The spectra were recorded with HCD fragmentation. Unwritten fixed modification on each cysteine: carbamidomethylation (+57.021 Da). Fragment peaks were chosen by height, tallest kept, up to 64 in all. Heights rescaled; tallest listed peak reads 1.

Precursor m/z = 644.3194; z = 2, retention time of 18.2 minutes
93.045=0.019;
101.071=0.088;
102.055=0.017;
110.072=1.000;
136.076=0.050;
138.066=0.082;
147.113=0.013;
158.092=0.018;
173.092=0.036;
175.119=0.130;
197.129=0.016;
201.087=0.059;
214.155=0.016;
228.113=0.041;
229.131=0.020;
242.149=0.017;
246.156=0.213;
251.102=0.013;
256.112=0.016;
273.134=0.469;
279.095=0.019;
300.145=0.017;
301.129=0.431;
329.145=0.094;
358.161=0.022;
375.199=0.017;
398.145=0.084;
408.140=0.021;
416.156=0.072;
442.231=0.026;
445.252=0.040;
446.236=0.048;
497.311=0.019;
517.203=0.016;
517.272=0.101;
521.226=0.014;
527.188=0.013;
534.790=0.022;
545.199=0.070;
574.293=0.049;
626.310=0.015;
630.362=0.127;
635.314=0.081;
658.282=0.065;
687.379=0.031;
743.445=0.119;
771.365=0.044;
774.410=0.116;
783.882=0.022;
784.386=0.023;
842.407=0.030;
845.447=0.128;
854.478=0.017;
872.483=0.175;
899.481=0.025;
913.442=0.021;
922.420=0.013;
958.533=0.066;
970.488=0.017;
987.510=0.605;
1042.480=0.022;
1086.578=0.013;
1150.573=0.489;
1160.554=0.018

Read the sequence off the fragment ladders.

In neutral form, the 2+ precursor at m/z 644.3194 has a mass of 1286.624 Da.

The y series is read from the C-terminus and starts from water plus a proton (19.018):
y1 175.119: +156.101 = R
y2 246.156: +71.037 = A
y3 375.199: +129.043 = E
y4 446.236: +71.037 = A
y5 517.272: +71.036 = A
y6 630.362: +113.090 = L/I
y7 743.445: +113.083 = L/I
y8 872.483: +129.038 = E
y9 987.510: +115.027 = D
y10 1150.573: +163.063 = Y
MH+ exceeds the last y ion by 137.06, corresponding to H

b ions in order from the N-terminus, measured from a proton (1.007):
b2 301.129: +300.122 = perhaps H + Y, or N + W (order unknown)
b3 416.156: +115.027 = D
b4 545.199: +129.043 = E
b5 658.282: +113.083 = L/I
b6 771.365: +113.083 = L/I
b7 842.407: +71.042 = A
b8 913.442: +71.035 = A
b9 1042.480: +129.038 = E
Gap between the last b ion and the whole peptide (MH+, less water): 227.14 = perhaps A + R, or L/I + N, or Q + V (order unknown)

HYDELLAAEAR matches; calculated mass 1286.626 Da. These steps cannot tell L from I.

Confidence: firm, 99%
Peaks accounted for:
- imm. E, 102.055
- imm. H, 110.072
- imm. Y, 136.076
- y1-NH3, 158.092
- int AE-CO, 173.092
- y1, 175.119
- int AE, 201.087
- y2-NH3, 229.131
- y2, 246.156
- int YD-CO, 251.102
- a2, 273.134
- int YD, 279.095
- b2, 301.129
- int DEL, 358.161
- y3, 375.199
- b3-H2O, 398.145
- int YDE, 408.140
- b3, 416.156
- y4, 446.236
- a4, 517.203
- y5, 517.272
- int YDEL, 521.226
- b4-H2O, 527.188
- b4, 545.199
- y6, 630.362
- p-H2O^2, 635.314
- b5, 658.282
- y7, 743.445
- b6, 771.365
- b7, 842.407
- y8-H2O, 854.478
- y8, 872.483
- b8, 913.442
- y9-NH3, 970.488
- y9, 987.510
- b9, 1042.480
- y10, 1150.573